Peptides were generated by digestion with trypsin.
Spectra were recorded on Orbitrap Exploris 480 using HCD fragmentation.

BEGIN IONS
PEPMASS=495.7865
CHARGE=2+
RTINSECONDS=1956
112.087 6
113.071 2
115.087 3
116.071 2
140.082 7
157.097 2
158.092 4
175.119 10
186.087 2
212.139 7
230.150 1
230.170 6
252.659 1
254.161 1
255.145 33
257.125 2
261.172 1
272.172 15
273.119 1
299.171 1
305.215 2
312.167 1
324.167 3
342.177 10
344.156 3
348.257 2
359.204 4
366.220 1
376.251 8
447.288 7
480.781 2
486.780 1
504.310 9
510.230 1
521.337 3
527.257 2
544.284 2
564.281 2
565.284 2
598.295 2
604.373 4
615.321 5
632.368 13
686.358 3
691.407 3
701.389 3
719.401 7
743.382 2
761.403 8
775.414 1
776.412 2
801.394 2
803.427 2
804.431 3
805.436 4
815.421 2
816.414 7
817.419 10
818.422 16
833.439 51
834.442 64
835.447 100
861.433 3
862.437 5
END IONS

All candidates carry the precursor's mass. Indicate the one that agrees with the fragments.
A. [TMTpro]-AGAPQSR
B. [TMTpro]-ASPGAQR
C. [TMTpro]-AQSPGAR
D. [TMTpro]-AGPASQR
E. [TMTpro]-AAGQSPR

Pick E, [TMTpro]-AAGQSPR. Matched b and y ions by option: 4 for A, 3 for B, 4 for C, 3 for D and 10 for E.

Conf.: high, 99%
Ion assignments:
112.09  immonium R-NH3
158.09  y1-NH3+
175.12  y1+
254.16  y2-H2O+
255.15  y2-NH3+
257.13  internal AGQ
272.17  y2+
273.12  internal GQS
305.22  cleaved tag
342.18  y3-NH3+
344.16  internal AGQS
348.26  a1+
359.20  y3+
376.25  b1+
447.29  b2+
486.78  precursor-H2O++
504.31  b3+
527.26  y5-NH3+
544.28  y5+
598.30  y6-NH3+
604.37  a4+
615.32  y6+
632.37  b4+
691.41  a5+
701.39  b5-H2O+
719.40  b5+